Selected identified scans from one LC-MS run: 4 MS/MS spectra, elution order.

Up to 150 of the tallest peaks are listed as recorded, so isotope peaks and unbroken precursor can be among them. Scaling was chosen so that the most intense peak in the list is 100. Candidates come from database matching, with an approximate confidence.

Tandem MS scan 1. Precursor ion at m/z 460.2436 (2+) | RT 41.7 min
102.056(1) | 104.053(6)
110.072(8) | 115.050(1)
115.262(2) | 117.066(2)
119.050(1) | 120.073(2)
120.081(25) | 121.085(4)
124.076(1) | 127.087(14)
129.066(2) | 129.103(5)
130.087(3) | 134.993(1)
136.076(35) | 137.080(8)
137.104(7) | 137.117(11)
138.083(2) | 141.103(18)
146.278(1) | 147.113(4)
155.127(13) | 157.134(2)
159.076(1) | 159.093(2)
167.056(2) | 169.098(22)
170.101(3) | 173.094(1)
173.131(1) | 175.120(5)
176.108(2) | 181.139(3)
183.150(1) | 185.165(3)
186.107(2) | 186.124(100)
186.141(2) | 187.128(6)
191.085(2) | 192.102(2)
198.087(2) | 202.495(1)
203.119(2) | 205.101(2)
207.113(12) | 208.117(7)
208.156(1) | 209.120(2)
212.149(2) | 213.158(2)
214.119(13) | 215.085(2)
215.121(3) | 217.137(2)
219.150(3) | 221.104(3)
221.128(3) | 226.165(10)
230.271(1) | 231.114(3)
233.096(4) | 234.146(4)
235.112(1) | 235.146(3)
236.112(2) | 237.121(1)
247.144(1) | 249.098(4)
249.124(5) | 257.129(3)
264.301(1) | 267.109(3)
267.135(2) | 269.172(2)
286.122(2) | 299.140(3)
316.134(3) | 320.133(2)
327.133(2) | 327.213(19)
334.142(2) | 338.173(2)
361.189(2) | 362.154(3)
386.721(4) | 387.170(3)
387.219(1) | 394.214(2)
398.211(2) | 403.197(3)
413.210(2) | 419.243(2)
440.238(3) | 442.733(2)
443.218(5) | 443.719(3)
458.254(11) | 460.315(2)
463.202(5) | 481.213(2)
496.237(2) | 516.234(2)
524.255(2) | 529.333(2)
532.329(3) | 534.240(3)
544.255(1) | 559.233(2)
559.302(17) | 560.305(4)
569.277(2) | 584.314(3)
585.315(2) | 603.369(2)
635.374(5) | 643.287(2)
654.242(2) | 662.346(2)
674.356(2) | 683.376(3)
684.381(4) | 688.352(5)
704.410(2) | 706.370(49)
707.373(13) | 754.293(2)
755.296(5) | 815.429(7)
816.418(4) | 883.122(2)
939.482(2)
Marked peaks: 155.127 y1 +K[+8.0142], 226.165 y2 +A, 327.213 y3 +T, 458.254 y4 +M, 559.302 y5 +T, 706.370 y6 +F, 214.119 b2 +NV, 361.189 b3 +F, 137.117 y1-H2O, 208.156 y2-H2O, 440.238 y4-H2O, 394.214 y7-H2O++, 186.124 a2, 173.094 internal TA, 205.101 internal TM-CO, 215.085 internal TM-H2O, 219.150 internal VF-CO, 221.128 internal FT-CO, 231.114 internal FT-H2O, 233.096 internal TM, 247.144 internal VF, 249.124 internal FT, 316.134 internal TMT-H2O, 334.142 internal TMT, 481.213 internal FTMT, 104.053 Imm-M, 120.081 Imm-F, 121.085 Imm-F iso1, 187.128 a2 iso1, 215.121 b2 iso1, 560.305 y5 iso1, 707.373 y6 iso1
Peptide call: NVFTMTAK[+8.0142]
Posterior probability: 0.99
Runners-up: none close
Chemical formula: C34[13C]6H66N8[15N]2O12S | Monoisotopic mass: 918.4724 Da | Precursor mass error: +0.2 ppm | Cleavages seen: 6 of 7 | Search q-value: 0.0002

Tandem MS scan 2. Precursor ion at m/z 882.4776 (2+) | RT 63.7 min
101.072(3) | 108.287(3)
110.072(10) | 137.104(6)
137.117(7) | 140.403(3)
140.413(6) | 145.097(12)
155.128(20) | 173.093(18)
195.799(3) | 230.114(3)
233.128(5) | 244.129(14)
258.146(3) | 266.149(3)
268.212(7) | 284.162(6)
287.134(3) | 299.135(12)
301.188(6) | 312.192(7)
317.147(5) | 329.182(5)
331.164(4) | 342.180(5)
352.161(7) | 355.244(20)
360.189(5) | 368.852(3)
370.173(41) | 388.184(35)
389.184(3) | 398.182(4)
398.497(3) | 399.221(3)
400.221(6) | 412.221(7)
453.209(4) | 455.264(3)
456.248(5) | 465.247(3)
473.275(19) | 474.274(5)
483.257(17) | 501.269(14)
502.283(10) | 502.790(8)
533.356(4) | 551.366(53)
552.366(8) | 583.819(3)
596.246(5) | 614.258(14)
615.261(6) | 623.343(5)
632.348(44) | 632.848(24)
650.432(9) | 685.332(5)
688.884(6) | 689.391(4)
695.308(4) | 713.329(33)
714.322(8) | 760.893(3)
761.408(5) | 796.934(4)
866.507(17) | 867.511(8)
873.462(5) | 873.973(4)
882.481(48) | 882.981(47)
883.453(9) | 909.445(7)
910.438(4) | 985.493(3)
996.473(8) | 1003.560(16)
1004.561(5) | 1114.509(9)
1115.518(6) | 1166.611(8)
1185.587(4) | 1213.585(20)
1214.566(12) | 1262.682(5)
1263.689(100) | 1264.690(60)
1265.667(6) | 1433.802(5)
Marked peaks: 155.128 y1 +K[+8.0142], 268.212 y2 +L, 355.244 y3 +S, 551.366 y5 +PV, 650.432 y6 +V, 866.507 y8 +SE, 1003.560 y9 +H, 502.283 y9++, 1166.611 y10 +Y, 583.819 y10++, 1263.689 y11 +P, 632.348 y11++, 688.884 y12++ +I, 1433.802 y13 +G, 173.093 b2 +TA, 244.129 b3 +A, 331.164 b4 +S, 388.184 b5 +G, 501.269 b6 +I, 985.493 b10, 1114.509 b11 +E, 1213.585 b12 +V, 137.117 y1-H2O, 533.356 y5-H2O, 623.343 y11-H2O++, 370.173 b5-H2O, 483.257 b6-H2O, 145.097 a2, 360.189 a5, 473.275 a6, 1185.587 a12, 873.462 p-H2O++, 882.481 p++, 230.114 internal AAS, 258.146 internal SGI, 266.149 internal PVS-H2O, 284.162 internal PVS, 287.134 internal AASG, 329.182 internal ASGI, 398.182 internal PYH, 453.209 internal HSEV, 614.258 internal PYHSE, 713.329 internal PYHSEV, 110.072 Imm-H, 389.184 b5 iso1, 552.366 y5 iso1, 615.261 internal PYHSE iso1, 632.848 y11++ iso1, 689.391 y12++ iso1, 867.511 y8 iso1, 882.981 p++ iso1, 1004.561 y9 iso1, 1115.518 b11 iso1, 1264.690 y11 iso1
Peptide call: TAASGIPYHSEVPVSLK[+8.0142]
Posterior probability: 0.99
Runners-up: none close
Chemical formula: C73[13C]6H126N18[15N]2O25 | Monoisotopic mass: 1762.9345 Da | Precursor mass error: +3.5 ppm | Cleavages seen: 14 of 16 | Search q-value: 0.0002

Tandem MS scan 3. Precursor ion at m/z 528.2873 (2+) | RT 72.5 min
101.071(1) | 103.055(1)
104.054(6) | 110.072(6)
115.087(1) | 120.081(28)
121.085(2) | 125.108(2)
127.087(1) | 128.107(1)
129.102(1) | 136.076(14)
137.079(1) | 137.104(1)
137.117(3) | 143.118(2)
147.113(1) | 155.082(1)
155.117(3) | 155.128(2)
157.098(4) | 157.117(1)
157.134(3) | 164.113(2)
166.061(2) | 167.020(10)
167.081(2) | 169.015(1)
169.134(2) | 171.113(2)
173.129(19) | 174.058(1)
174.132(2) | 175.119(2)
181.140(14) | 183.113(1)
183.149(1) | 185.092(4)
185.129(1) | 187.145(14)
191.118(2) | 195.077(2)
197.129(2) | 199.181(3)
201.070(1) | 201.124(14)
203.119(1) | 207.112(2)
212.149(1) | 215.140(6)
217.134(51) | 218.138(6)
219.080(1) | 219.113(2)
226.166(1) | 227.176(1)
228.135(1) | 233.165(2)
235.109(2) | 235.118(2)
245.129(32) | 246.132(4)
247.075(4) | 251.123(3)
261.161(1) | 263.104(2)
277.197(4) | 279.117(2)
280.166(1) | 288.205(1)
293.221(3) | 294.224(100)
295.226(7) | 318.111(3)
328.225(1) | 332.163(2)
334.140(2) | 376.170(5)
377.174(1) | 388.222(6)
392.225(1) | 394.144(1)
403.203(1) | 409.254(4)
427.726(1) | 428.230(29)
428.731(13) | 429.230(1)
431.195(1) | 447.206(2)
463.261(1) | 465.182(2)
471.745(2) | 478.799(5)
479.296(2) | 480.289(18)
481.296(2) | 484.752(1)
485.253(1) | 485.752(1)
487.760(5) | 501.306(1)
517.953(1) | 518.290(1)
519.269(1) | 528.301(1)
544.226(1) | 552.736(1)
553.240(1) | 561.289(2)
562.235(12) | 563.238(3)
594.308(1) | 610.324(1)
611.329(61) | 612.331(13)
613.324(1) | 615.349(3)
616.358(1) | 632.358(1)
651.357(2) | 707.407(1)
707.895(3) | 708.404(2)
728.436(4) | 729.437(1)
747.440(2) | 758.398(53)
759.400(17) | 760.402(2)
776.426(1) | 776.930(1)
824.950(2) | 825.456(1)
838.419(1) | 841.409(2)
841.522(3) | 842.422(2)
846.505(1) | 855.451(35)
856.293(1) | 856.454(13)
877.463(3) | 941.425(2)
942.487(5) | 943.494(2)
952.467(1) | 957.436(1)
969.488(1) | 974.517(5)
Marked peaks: 181.140 y1 +R[+6.0201], 294.224 y2 +I, 409.254 y3 +D, 480.289 y4 +A, 611.329 y5 +M, 758.398 y6 +F, 855.451 y7 +P, 428.230 y7++, 942.487 y8 +S, 471.745 y8++, 201.124 b2 +LS, 164.113 y1-NH3, 277.197 y2-NH3, 392.225 y3-NH3, 463.261 y4-NH3, 594.308 y5-NH3, 838.419 y7-NH3, 183.113 b2-H2O, 280.166 b3-H2O, 173.129 a2, 157.098 internal SP-CO, 167.081 internal SP-H2O, 185.092 internal SP, 217.134 internal PF-CO, 245.129 internal PF, 251.123 internal FM-CO, 279.117 internal FM, 318.111 internal MAD, 332.163 internal SPF, 376.170 internal PFM, 431.195 internal MADI, 447.206 internal PFMA, 465.182 internal FMAD, 562.235 internal PFMAD, 104.054 Imm-M, 120.081 Imm-F, 121.085 Imm-F iso1, 174.132 a2 iso1, 218.138 internal PF-CO iso1, 246.132 internal PF iso1, 295.226 y2 iso1, 377.174 internal PFM iso1, 428.731 y7++ iso1, 429.230 y7++ iso2, 481.296 y4 iso1, 563.238 internal PFMAD iso1, 612.331 y5 iso1, 759.400 y6 iso1, 760.402 y6 iso2, 856.454 y7 iso1, 943.494 y8 iso1
Peptide call: LSPFMADIR[+6.0201]
Posterior probability: 0.99
Runners-up: none close
Chemical formula: C41[13C]6H76N12O13S | Monoisotopic mass: 1054.5577 Da | Precursor mass error: +2.2 ppm | Cleavages seen: 8 of 8 | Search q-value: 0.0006

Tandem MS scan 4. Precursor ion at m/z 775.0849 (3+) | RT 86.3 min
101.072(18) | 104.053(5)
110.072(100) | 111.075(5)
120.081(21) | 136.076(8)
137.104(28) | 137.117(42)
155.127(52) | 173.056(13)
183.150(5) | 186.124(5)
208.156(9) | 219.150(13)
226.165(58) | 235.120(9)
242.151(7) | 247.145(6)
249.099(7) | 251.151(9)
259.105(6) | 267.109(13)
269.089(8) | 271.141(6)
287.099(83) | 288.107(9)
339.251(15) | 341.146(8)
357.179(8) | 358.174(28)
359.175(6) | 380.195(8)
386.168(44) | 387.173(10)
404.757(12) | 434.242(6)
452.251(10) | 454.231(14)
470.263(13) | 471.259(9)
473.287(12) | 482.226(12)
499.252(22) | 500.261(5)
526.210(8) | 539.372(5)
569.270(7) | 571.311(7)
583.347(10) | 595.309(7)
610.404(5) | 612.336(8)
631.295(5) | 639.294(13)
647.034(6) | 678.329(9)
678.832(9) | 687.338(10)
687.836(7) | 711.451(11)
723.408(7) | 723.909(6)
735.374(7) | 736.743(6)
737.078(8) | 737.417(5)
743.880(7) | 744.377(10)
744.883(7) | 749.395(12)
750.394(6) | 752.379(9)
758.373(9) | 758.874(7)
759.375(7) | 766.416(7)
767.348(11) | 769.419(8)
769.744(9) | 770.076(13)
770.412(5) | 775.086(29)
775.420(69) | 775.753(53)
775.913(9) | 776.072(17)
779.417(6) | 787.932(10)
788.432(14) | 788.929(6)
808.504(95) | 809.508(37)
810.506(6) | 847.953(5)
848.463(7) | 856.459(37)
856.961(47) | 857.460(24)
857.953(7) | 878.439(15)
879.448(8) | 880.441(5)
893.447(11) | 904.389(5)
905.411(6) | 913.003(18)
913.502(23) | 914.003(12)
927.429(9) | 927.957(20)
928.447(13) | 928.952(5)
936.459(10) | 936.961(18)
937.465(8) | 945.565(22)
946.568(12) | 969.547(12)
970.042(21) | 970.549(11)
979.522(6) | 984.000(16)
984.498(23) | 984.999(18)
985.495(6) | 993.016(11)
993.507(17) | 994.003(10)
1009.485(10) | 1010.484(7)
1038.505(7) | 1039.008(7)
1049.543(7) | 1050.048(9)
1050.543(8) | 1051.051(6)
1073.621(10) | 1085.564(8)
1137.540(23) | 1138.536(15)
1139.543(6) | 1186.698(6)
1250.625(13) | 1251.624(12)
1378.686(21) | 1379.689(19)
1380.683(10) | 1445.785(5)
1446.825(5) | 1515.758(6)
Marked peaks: 155.127 y1 +K[+8.0142], 226.165 y2 +A, 339.251 y3 +I, 539.372 y5 +SL, 610.404 y6 +A, 711.451 y7 +T, 808.504 y8 +P, 404.757 y8++, 945.565 y9 +H, 473.287 y9++, 1073.621 y10 +Q, 1186.698 y11 +I, 723.408 y13++ +MQ, 787.932 y14++ +E, 856.459 y15++ +H, 913.003 y16++ +L, 969.547 y17++ +L, 736.743 y20+++ +GNV, 173.056 b2 +DG, 287.099 b3 +N, 386.168 b4 +V, 499.252 b5 +L, 612.336 b6 +L, 749.395 b7 +H, 878.439 b8 +E, 1009.485 b9 +M, 1137.540 b10 +Q, 569.270 b10++, 1250.625 b11 +I, 1378.686 b12 +Q, 758.373 b13++ +H, 936.459 b17++, 1049.543 b19++ +LI, 137.117 y1-H2O, 208.156 y2-H2O, 779.417 y14-NH3++, 269.089 b3-H2O, 482.226 b5-NH3, 595.309 b6-NH3, 984.000 b18-H2O++, 984.498 b18-NH3++, 259.105 a3, 358.174 a4, 471.259 a5, 775.086 p+++, 235.120 internal HP, 242.151 internal QI, 249.099 internal HE-H2O, 251.151 internal LH, 267.109 internal HE, 271.141 internal GNV, 357.179 internal PTAS, 380.195 internal LHE, 470.263 internal PTASL, 526.210 internal HEMQ, 583.347 internal PTASLI, 101.072 Imm-Q, 104.053 Imm-M, 110.072 Imm-H, 111.075 Imm-H iso1, 359.175 a4 iso1, 387.173 b4 iso1, 723.909 y13++ iso1, 737.078 y20+++ iso1, 737.417 y20+++ iso2, 750.394 b7 iso1, 758.874 b13++ iso1, 759.375 b13++ iso2, 775.420 p+++ iso1, 775.753 p+++ iso2, 788.432 y14++ iso1, 788.929 y14++ iso2, 809.508 y8 iso1, 810.506 y8 iso2, 856.961 y15++ iso1, 857.460 y15++ iso2, 879.448 b8 iso1, 913.502 y16++ iso1, 914.003 y16++ iso2, 936.961 b17++ iso1, 937.465 b17++ iso2, 946.568 y9 iso1, 970.042 y17++ iso1, 970.549 y17++ iso2, 984.999 b18-NH3++ iso1, 985.495 b18-NH3++ iso2, 1010.484 b9 iso1, 1050.048 b19++ iso1, 1050.543 b19++ iso2, 1051.051 b19++ iso3, 1138.536 b10 iso1, 1139.543 b10 iso2, 1251.624 b11 iso1, 1379.689 b12 iso1, 1380.683 b12 iso2
Peptide call: DGNVLLHEMQIQHPTASLIAK[+8.0142]
Posterior probability: 0.99
Runners-up: none close
Chemical formula: C95[13C]6H167N27[15N]2O31S | Monoisotopic mass: 2322.2245 Da | Precursor mass error: +3.6 ppm | Cleavages seen: 20 of 20 | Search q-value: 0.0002

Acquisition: This one is from Homo sapiens. The sample: strain: SNU-16; material: cells; health: stomach cancer; fraction: fraction 6. Proteolysis was carried out with trypsin. Fragmentation was carried out by HCD, with Q Exactive as the instrument.